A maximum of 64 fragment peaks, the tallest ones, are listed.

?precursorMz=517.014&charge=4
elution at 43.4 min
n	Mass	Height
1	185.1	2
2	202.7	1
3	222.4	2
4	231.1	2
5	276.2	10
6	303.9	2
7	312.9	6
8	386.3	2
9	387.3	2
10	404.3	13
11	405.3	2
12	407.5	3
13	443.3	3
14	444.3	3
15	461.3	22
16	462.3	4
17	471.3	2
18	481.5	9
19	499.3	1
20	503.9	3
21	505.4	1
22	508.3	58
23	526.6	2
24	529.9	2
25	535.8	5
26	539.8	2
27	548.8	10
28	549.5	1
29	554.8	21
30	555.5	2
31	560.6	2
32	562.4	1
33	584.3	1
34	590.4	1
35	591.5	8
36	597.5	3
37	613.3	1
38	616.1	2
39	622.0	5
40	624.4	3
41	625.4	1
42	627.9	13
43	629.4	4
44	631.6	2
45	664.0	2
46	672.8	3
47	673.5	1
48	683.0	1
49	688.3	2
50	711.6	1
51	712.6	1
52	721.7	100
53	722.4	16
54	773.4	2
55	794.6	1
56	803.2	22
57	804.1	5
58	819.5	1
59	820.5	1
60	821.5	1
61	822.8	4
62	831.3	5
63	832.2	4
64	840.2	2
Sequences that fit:
#1 ALITGDKEHIFTDYGQTR	0.99
PTMs: none; Elemental formula: C91H141N25O30; Theoretical neutral mass: 2064.0276 Da; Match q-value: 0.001; Order not fixed by the main ion series: A1-L2, I3-T12, T17-R18
Explained peaks: 231.1 -> y4++; 276.2 -> y2; 312.9 -> y5++; 404.3 -> y3; 405.3 -> y3 isotope; 461.3 -> y4; 462.3 -> y4 isotope; 481.5 -> b13+++; 554.8 -> b15+++; 591.5 -> b16-H2O+++; 624.4 -> y5; 625.4 -> y5 isotope; 627.9 -> y16+++; 664.0 -> b12++; 721.7 -> b13++; 803.2 -> b14++

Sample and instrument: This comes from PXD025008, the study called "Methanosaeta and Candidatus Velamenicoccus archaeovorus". Protein digestion was performed with trypsin. Instrument = LTQ Orbitrap Velos; fragmentation = CID. Expect fragment mass errors of up to 0.5 m/z.